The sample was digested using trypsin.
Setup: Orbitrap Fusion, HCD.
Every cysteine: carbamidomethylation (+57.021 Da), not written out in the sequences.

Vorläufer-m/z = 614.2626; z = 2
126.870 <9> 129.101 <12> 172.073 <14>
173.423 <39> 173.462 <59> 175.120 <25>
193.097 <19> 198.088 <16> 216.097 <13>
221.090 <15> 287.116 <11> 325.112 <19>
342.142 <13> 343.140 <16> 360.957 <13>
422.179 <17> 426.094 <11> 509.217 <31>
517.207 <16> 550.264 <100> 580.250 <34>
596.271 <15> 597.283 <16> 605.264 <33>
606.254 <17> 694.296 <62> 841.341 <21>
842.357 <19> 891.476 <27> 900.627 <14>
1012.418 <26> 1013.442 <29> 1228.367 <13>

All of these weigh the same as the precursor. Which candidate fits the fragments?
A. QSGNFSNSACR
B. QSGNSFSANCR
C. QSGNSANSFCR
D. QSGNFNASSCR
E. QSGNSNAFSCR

The peptide is QSGNFNASSCR (D). Looking at matched b and y ions, we get 4 for A, 3 for B, 3 for C, 7 for D and 4 for E.

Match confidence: very high
Fragment ions:
ion	m/z
y1	175.120
y3	422.179
y4	509.217
y5	580.250
y6	694.296
y9	1012.418
b2	216.097
b2-H2O	198.088
b5-NH3	517.207
prec-H2O++	605.264